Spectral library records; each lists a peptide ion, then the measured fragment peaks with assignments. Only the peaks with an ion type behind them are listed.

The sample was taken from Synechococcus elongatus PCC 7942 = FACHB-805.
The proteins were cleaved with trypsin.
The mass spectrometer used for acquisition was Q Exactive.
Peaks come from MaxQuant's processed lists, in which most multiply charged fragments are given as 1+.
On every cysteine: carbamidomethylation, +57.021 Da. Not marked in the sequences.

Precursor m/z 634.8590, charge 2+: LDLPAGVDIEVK
129.066 → 3 internal AG
129.102 → 19 y1-H2O
130.087 → 11 y1-NH3
141.102 → 26 internal PA-CO
147.113 → 21 y1
157.097 → 3 internal GV
169.097 → 24 internal PA
183.149 → 15 internal LP-CO
201.124 → 35 a2
211.144 → 11 internal LP
226.119 → 13 internal PAG
228.171 → 3 y2-H2O
229.118 → 75 b2
243.135 → 4 internal IE
246.181 → 27 y2
272.124 → 13 internal GVD
325.188 → 11 internal PAGV
326.171 → 4 internal DLP
342.201 → 6 b3
343.161 → 3 internal AGVD
357.213 → 8 y3-H2O
358.161 → 7 internal DIE
375.225 → 8 y3
385.208 → 4 internal GVDI
440.214 → 26 internal PAGVD
457.233 → 3 internal VDIE
488.309 → 22 y4
553.301 → 10 internal PAGVDI
603.336 → 14 y5
702.401 → 4 y6
759.423 → 47 y7
781.410 → 7 b8
830.461 → 39 y8
927.515 → 100 y9
Chance of being right: 99%

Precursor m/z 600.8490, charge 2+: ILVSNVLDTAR
173.092 → 4 internal TA
175.119 → 48 y1
199.181 → 92 a2
201.124 → 42 internal LD-CO
227.176 → 100 b2
229.120 → 5 internal LD
347.206 → 33 y3
575.314 → 27 y5
674.383 → 13 y6
788.430 → 12 y7
875.463 → 59 y8
974.523 → 74 y9
Chance of being right: 99%